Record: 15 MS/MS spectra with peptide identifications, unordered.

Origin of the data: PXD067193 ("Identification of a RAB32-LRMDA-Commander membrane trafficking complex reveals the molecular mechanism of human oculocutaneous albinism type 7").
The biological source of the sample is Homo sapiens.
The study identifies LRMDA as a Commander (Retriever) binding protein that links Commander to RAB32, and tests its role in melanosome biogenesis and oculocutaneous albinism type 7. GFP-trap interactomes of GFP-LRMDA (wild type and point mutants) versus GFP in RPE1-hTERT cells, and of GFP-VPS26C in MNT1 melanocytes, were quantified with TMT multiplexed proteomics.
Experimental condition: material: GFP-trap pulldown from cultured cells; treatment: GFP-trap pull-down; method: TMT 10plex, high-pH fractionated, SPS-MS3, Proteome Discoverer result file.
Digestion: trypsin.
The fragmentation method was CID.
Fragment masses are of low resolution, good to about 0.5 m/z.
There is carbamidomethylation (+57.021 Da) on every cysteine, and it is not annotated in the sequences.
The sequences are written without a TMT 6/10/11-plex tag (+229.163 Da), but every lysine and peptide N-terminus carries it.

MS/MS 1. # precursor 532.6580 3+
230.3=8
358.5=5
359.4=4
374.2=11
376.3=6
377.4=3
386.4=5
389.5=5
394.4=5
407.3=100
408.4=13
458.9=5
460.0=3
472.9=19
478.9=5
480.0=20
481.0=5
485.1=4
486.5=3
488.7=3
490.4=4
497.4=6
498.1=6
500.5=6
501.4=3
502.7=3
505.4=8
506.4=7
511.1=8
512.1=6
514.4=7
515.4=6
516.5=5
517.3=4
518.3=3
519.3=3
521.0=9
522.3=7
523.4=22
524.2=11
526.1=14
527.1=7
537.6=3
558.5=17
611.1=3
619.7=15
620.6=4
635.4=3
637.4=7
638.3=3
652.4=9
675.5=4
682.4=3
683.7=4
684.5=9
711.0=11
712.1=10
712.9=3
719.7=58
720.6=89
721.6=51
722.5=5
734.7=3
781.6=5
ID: EKVEEFK - 90%
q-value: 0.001
Fragment assignments:
376.3 → y1
523.4 → y2
652.4 → y3
781.6 → y4
619.7 → y6^2+
472.9 → b4^2+
505.4 → y2-H2O

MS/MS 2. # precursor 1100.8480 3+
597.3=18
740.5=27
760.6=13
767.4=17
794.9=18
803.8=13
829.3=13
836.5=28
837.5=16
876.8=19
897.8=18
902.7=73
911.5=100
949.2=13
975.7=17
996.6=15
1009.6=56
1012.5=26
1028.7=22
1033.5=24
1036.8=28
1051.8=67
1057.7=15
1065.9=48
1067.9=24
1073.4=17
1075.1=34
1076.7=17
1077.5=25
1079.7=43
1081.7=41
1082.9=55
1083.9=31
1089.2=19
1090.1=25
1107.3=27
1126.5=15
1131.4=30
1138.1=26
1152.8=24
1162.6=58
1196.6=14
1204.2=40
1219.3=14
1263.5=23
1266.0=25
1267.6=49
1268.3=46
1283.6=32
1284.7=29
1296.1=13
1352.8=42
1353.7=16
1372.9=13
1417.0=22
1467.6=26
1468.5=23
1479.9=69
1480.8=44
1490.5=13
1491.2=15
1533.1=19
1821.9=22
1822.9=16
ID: AHDLGITCCDFSSQPVSDGEQGLQFFR - 99%
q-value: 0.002
Fragment assignments:
597.3 → y4
767.4 → y6
1081.7 → y9
1196.6 → y10
1283.6 → y11
1479.9 → y13
740.5 → y13^2+
836.5 → b6
760.6 → b11^2+
1821.9 → b14
911.5 → b14^2+
1009.6 → b16^2+
1267.6 → b21^2+
1296.1 → b22^2+
1352.8 → b23^2+
1417.0 → b24^2+
1490.5 → b25^2+
1079.7 → b8-H2O
902.7 → b14-H2O^2+
837.5 → b6 iso1
1284.7 → y11 iso1
1480.8 → y13 iso1
1822.9 → b14 iso1

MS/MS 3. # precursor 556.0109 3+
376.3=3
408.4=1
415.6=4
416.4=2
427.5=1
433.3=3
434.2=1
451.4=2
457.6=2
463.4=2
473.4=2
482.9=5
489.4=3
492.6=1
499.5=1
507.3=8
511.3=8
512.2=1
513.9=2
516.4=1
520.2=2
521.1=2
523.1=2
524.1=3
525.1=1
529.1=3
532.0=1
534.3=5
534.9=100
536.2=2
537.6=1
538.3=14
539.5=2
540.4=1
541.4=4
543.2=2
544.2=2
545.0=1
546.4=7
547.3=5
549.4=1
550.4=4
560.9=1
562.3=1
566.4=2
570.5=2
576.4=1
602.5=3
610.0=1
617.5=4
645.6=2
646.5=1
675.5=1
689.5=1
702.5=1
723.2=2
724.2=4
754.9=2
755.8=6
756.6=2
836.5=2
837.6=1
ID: KNEM[Oxidation]LLSK - 90%
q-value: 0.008
Fragment assignments:
376.3 → y1
463.4 → y2
836.5 → y5
489.4 → b4^2+
602.5 → b6^2+
837.6 → y5 iso1

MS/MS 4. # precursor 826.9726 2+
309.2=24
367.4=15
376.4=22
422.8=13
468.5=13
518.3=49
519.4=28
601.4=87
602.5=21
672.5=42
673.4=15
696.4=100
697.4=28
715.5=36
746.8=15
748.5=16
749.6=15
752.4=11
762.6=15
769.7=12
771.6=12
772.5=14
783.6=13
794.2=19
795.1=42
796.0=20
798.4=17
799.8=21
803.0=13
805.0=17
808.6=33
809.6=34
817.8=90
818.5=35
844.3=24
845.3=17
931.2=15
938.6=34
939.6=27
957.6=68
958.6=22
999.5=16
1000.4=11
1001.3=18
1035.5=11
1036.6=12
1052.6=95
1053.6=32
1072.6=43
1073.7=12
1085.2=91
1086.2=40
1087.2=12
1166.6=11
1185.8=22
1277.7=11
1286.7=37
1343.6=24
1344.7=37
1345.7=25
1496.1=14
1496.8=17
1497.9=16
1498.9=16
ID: HTLDELNPQK - 98%
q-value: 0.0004
Fragment assignments:
376.4 → y1
601.4 → y3
715.5 → y4
957.6 → y6
1072.6 → y7
1185.8 → y8
1286.7 → y9
367.4 → b1
696.4 → b4
938.6 → b6
1052.6 → b7
1277.7 → b9
1035.5 → b7-NH3
817.8 → prec-H2O^2+
602.5 → y3 iso1
697.4 → b4 iso1
958.6 → y6 iso1
1053.6 → b7 iso1
1073.7 → y7 iso1

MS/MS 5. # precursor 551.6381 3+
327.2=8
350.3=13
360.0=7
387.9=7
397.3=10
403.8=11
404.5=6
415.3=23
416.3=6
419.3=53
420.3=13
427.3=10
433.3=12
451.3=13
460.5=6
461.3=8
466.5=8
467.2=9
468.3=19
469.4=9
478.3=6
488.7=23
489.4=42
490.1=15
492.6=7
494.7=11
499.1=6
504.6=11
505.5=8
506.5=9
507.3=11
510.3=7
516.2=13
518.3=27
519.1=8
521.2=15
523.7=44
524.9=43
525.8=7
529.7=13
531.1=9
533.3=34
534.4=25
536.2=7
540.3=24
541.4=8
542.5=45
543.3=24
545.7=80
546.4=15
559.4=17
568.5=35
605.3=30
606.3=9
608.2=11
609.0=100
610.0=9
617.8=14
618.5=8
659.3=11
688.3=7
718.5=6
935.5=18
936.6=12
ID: IANMFELSVPFR - 90%
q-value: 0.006
Fragment assignments:
419.3 → y3
518.3 → y4
605.3 → y5
718.5 → y6
360.0 → y6^2+
659.3 → b4
935.5 → b6
468.3 → b6^2+
568.5 → b8^2+
617.8 → b9^2+
510.3 → b3-H2O
609.0 → b9-H2O^2+
545.7 → prec-H2O^3+
420.3 → y3 iso1
519.1 → y4 iso1
606.3 → y5 iso1
936.6 → b6 iso1

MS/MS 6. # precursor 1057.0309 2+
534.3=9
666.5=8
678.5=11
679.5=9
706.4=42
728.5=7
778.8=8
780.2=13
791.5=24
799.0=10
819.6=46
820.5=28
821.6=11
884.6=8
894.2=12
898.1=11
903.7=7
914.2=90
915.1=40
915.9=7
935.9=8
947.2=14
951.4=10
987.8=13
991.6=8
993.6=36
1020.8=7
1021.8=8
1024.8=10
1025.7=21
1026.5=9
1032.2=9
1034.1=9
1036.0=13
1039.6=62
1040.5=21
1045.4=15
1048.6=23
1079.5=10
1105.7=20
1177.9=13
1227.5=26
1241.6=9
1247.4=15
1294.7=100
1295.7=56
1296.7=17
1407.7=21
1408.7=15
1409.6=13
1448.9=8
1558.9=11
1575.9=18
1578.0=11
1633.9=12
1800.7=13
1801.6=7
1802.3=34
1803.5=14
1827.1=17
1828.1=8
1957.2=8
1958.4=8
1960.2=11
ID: GPPGPALPATMNNSSSETR - 99%
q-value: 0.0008
Fragment assignments:
666.5 → y6
1294.7 → y12
1407.7 → y13
1575.9 → y15
1827.1 → y18
914.2 → y18^2+
706.4 → b6
819.6 → b7
987.8 → b9
1558.9 → y15-NH3
678.5 → a6
791.5 → a7
820.5 → b7 iso1
1295.7 → y12 iso1
1408.7 → y13 iso1
1828.1 → y18 iso1

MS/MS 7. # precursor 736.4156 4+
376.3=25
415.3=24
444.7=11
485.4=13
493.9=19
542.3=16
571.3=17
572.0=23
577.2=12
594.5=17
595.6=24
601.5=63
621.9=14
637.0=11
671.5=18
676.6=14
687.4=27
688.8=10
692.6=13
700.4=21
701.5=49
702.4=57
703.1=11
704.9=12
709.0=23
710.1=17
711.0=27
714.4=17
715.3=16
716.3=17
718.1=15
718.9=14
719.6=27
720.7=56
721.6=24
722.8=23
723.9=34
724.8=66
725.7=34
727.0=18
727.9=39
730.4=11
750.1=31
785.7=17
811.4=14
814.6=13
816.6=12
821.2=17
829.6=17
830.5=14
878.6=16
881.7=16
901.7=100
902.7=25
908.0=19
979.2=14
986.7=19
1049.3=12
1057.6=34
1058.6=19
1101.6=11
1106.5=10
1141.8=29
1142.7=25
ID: ATSLVDAVNSDAAKPSQPGEGLK - 99%
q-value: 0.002
Fragment assignments:
376.3 → y1
829.6 → y6
1141.8 → y9
750.1 → y10^2+
785.7 → y11^2+
821.2 → y12^2+
878.6 → y13^2+
979.2 → y15^2+
701.5 → b5
816.6 → b6
986.7 → b8
687.4 → b12^2+
901.7 → b14^2+
1057.6 → b17^2+
1142.7 → y9 iso1

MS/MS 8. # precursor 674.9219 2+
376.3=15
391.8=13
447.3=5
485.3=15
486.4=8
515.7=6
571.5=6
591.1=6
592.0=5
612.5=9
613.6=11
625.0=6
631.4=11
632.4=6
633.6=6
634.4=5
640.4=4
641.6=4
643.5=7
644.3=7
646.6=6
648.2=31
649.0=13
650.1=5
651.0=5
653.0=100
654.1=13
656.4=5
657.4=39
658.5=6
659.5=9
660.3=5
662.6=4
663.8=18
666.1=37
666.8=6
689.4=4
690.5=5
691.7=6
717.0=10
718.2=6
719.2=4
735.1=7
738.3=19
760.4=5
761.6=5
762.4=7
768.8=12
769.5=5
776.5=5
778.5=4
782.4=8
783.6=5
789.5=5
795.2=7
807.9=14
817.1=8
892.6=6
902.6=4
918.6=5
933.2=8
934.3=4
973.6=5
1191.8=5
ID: AGVNFAIAK - 90%
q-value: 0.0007
Fragment assignments:
376.3 → y1
447.3 → y2
631.4 → y4
778.5 → y5
892.6 → y6
571.5 → b4
789.5 → b6
902.6 → b7
973.6 → b8
666.1 → prec-H2O^2+

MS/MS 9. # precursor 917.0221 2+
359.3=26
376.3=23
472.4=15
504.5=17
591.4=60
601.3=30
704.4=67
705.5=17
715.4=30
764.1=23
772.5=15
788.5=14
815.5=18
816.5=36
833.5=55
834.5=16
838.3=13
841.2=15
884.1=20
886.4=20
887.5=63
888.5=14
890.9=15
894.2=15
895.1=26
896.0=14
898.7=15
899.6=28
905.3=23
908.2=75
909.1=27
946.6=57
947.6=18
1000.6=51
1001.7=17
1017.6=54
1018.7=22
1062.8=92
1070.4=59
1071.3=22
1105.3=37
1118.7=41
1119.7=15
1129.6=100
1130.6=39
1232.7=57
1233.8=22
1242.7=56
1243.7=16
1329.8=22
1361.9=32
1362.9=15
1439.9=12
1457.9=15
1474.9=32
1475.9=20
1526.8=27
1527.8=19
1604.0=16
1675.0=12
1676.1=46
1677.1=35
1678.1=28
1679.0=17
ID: ELENTALELSQK - 99%
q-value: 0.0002
Fragment assignments:
376.3 → y1
504.5 → y2
591.4 → y3
704.4 → y4
833.5 → y5
946.6 → y6
1017.6 → y7
1118.7 → y8
1232.7 → y9
1361.9 → y10
1474.9 → y11
359.3 → b1
472.4 → b2
601.3 → b3
715.4 → b4
816.5 → b5
887.5 → b6
1000.6 → b7
1129.6 → b8
1242.7 → b9
1329.8 → b10
815.5 → y5-H2O
1439.9 → b11-H2O
788.5 → a5
1457.9 → b11 or y11-NH3
908.2 → prec-H2O^2+
705.5 → y4 iso1
834.5 → y5 iso1
888.5 → b6 iso1
947.6 → y6 iso1
1001.7 → b7 iso1
1018.7 → y7 iso1
1119.7 → y8 iso1
1130.6 → b8 iso1
1233.8 → y9 iso1
1243.7 → b9 iso1
1362.9 → y10 iso1
1475.9 → y11 iso1

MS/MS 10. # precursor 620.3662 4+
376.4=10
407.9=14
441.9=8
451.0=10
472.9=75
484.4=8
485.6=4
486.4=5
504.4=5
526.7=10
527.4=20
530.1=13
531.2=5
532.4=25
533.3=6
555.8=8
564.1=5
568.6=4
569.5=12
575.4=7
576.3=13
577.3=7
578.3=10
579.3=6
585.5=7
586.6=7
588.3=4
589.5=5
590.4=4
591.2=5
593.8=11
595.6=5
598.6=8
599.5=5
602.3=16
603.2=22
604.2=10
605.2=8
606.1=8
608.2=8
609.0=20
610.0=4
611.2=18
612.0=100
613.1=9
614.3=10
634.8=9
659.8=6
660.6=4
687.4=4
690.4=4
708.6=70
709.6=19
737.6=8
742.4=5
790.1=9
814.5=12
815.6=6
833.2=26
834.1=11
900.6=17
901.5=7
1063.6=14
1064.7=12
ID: ISFPPEYPFKPPMIK - 99%
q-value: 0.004
Fragment assignments:
376.4 → y1
814.5 → y5
407.9 → y5^2+
708.6 → y8^2+
472.9 → y8^3+
790.1 → y9^2+
634.8 → y12^3+
900.6 → b6
1063.6 → b7
532.4 → b7^2+
833.2 → b10^2+
815.6 → y5 iso1
901.5 → b6 iso1
1064.7 → b7 iso1

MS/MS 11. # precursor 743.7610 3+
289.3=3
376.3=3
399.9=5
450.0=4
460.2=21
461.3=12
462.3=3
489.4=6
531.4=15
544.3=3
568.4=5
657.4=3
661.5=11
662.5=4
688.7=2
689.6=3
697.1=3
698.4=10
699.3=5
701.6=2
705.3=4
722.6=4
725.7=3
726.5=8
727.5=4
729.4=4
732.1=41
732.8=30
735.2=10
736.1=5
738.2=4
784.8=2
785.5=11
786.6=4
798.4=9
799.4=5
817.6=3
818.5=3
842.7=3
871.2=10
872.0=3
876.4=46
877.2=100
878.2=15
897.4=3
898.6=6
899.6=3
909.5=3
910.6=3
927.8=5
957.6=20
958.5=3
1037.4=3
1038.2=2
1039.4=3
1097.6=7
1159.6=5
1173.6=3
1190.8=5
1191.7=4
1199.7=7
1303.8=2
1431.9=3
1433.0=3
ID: GTGVIQLYEIQHGDLK - 90%
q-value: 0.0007
Fragment assignments:
376.3 → y1
489.4 → y2
661.5 → y4
798.4 → y5
399.9 → y5^2+
544.3 → b4
898.6 → b7
531.4 → b8^2+
1190.8 → b9
1303.8 → b10
1431.9 → b11
871.2 → b14^2+
927.8 → b15^2+
909.5 → y6-NH3
1173.6 → b9-NH3
662.5 → y4 iso1
799.4 → y5 iso1
899.6 → b7 iso1
1191.7 → b9 iso1

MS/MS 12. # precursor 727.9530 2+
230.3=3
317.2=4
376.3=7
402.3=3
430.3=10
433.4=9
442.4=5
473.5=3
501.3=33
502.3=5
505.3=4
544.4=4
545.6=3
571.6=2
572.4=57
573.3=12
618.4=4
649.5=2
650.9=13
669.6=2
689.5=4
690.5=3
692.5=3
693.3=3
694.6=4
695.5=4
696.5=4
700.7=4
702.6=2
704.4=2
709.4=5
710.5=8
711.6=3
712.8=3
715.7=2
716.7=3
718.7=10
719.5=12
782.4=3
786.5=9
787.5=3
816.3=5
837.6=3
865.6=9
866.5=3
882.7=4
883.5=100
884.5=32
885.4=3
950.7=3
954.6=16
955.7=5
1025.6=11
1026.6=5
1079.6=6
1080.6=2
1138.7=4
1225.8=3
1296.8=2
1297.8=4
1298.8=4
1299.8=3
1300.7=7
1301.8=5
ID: SLAAPPALEK - 99%
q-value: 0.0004
Fragment assignments:
376.3 → y1
505.3 → y2
618.4 → y3
689.5 → y4
786.5 → y5
883.5 → y6
442.4 → y6^2+
954.6 → y7
1025.6 → y8
1138.7 → y9
317.2 → b1
430.3 → b2
501.3 → b3
572.4 → b4
837.6 → b7
950.7 → b8
1079.6 → b9
865.6 → y6-H2O
433.4 → y6-H2O^2+
402.3 → a2
473.5 → a3
544.4 → a4
718.7 → prec-H2O^2+
502.3 → b3 iso1
573.3 → b4 iso1
787.5 → y5 iso1
884.5 → y6 iso1
955.7 → y7 iso1
1026.6 → y8 iso1
1080.6 → b9 iso1

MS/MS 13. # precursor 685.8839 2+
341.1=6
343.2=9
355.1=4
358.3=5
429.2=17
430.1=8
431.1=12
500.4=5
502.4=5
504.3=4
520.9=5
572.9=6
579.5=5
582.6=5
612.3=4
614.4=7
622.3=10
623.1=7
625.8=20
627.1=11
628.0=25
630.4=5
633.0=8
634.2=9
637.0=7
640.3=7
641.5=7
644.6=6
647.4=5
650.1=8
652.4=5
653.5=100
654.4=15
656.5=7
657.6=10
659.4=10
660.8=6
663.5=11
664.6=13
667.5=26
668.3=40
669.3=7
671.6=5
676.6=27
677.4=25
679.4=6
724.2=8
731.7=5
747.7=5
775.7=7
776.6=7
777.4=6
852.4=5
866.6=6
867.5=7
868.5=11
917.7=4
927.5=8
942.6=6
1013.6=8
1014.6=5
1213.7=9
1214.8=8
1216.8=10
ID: QAALQGEATPR - 90%
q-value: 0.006
Fragment assignments:
630.4 → y6
942.6 → y9
1013.6 → y10
358.3 → b1
429.2 → b2
500.4 → b3
927.5 → b7
355.1 → y3-H2O
612.3 → y6-H2O
676.6 → prec-H2O^2+
1014.6 → y10 iso1

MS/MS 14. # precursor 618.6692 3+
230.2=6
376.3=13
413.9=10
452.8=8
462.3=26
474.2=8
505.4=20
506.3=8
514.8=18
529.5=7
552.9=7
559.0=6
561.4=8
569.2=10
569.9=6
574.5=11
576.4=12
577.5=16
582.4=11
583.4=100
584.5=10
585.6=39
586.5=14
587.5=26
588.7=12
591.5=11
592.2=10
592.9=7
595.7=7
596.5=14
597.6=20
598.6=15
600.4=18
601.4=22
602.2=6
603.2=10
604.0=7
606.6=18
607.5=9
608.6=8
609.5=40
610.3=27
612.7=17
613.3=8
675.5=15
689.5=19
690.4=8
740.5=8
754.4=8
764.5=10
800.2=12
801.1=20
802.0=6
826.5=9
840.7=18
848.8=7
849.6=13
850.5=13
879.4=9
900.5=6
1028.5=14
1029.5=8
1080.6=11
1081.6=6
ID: EHEQFQHAIEK - 95%
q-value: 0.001
Fragment assignments:
376.3 → y1
505.4 → y2
689.5 → y4
826.5 → y5
413.9 → y5^2+
900.5 → b5
1028.5 → b6
514.8 → b6^2+
583.4 → b7^2+
675.5 → b9^2+
600.4 → y3-H2O
601.4 → y3-NH3
574.5 → b7-H2O^2+
612.7 → prec-H2O^3+
506.3 → y2 iso1
602.2 → y3-NH3 iso1
690.4 → y4 iso1
1029.5 → b6 iso1

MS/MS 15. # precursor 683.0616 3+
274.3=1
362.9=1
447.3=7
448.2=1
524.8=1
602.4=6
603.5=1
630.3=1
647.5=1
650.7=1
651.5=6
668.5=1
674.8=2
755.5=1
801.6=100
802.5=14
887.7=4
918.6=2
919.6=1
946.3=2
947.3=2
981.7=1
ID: HKPGSTPEPIAAEVR - 90%
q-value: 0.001
Fragment assignments:
755.5 → y7
887.7 → b13^2+